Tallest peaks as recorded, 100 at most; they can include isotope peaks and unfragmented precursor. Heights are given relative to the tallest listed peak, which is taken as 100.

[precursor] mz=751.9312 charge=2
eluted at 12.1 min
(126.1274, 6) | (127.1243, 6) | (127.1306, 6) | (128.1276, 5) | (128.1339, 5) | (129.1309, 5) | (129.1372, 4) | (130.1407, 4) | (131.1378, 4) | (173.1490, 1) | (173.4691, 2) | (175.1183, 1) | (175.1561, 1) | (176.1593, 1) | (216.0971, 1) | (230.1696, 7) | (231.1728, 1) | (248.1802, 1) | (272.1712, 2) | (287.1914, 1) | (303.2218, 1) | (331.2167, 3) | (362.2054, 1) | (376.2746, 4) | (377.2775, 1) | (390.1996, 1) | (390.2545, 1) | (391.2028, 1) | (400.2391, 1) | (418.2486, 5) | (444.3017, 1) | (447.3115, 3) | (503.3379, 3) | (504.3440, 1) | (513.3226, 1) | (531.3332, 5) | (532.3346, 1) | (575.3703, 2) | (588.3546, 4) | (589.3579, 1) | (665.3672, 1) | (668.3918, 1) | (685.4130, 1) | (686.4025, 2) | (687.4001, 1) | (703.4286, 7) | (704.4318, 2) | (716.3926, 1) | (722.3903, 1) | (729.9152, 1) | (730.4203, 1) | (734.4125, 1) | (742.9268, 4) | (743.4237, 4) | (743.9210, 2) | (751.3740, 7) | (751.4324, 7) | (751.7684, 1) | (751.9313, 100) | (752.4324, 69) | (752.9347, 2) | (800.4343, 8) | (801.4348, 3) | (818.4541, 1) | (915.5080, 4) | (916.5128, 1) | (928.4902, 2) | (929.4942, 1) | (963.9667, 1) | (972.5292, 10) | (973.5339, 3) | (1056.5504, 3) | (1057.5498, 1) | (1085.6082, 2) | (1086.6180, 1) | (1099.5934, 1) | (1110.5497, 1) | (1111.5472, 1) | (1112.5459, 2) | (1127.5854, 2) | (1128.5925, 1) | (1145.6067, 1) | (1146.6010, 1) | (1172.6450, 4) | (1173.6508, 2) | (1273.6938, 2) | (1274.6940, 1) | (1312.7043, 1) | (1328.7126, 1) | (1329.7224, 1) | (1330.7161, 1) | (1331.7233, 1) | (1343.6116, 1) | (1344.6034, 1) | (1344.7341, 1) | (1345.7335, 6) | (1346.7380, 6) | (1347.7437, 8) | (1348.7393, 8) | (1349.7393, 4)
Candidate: [+229.1629]-TSIGPDQQAK[+229.1629]
Estimated probability: 99%
Chemical formula: C59[13C]8H113N15[15N]2O21
Bond coverage: 9 of 9
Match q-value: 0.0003
Source protein: Meiotically up-regulated protein Msb1/Mug8 domain-containing protein (CTHT_0057410, G0SCJ0)
Protein positions: 576-585
Organism: Chaetomium thermophilum
Precursor neutral mass: 1501.848 Da
Residues the ladder does not order: none
Assigned peaks:
ion	m/z
reporter	126.13
reporter	127.12
reporter	127.13
reporter	128.13
reporter	128.13
reporter	129.13
reporter	129.14
reporter	130.14
reporter	131.14
tag ion	230.17
tag ion isotope	231.17
a1	303.22
b1	331.22
y1	376.27
y1 isotope	377.28
a2	390.25
b2-H2O	400.24
b2	418.25
y2	447.31
a3	503.34
a3 isotope	504.34
b3-H2O	513.32
b3	531.33
b3 isotope	532.33
y3	575.37
b4	588.35
b4 isotope	589.36
b5	685.41
y4-NH3	686.40
y4-NH3 isotope	687.40
y4	703.43
y4 isotope	704.43
prec-H2O++	742.93
prec-H2O++ isotope	743.42
prec-H2O++ 2nd isotope	743.92
prec++	751.93
prec++ isotope	752.43
prec++ 2nd isotope	752.93
b6	800.43
b6 isotope	801.43
y5	818.45
y6	915.51
y6 isotope	916.51
b7	928.49
b7 isotope	929.49
y7	972.53
y7 isotope	973.53
b8	1056.55
b8 isotope	1057.55
y8	1085.61
y8 isotope	1086.62
a9	1099.59
b9	1127.59
b9 isotope	1128.59
y9	1172.65
y9 isotope	1173.65

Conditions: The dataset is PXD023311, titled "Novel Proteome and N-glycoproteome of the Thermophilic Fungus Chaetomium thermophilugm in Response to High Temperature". Sampled organism(s): Thermochaetoides thermophila. The sample: strain: CGMCC 3.17990; material: mycelium; medium: CCM medium; time: 3 days growth; temperature: 30, 50 and 55 °C mixed in one TMT set; fraction: 17. Proteins were subjected to digestion with trypsin. Instrument used: Q Exactive Plus. Fragmentation used: HCD.